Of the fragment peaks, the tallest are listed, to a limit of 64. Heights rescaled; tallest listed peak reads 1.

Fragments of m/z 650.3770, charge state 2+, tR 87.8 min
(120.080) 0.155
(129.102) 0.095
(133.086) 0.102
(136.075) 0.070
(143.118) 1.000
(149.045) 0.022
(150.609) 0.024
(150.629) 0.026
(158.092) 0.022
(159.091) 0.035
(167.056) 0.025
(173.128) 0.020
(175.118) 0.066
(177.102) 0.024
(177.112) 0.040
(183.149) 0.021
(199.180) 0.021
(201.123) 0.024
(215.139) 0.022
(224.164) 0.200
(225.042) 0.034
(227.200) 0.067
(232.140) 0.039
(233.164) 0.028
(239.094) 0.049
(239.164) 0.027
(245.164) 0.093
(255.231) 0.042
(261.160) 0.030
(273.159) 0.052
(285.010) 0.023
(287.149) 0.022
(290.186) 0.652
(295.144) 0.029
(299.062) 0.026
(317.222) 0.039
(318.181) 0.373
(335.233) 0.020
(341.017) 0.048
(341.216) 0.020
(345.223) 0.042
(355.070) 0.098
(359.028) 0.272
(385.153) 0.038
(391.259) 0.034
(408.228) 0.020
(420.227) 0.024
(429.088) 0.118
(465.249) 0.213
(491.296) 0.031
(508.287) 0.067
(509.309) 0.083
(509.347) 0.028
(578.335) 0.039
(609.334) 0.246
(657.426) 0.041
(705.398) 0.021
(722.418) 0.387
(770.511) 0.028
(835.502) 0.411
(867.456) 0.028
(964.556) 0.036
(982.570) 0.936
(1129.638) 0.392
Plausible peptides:
1) (+57.02)-IFFLLTYLGR (confidence 80%)
Measured neutral mass: 1298.739 Da
Peak assignments: {"immonium F": 120.080, "immonium Y": 136.075, "a1+": 143.118, "y1-NH3+": 158.092, "y1+": 175.118, "internal LT": 215.139, "y2+": 232.140, "internal FL-CO": 233.164, "internal FL": 261.160, "a2+": 290.186, "internal FF": 295.144, "b2+": 318.181, "y3+": 345.223, "internal FFL": 408.228, "b3+": 465.249, "y4+": 508.287, "b4+": 578.335, "y5+": 609.334, "y6-NH3+": 705.398, "y6+": 722.418, "y7+": 835.502, "y8-H2O+": 964.556, "y8+": 982.570, "y9+": 1129.638}

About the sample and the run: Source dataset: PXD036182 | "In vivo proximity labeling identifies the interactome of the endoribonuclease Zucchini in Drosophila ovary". Taxonomy: Drosophila melanogaster. Conditions of this sample: material: ovary; genotype: transgenic Zucchini-TurboID; treatment: bait: Zucchini-TurboID; extract: streptavidin-enriched biotinylated peptides. Peptides were generated by digestion with trypsin. The measurements used Orbitrap Eclipse as the mass spectrometer and HCD for fragmentation.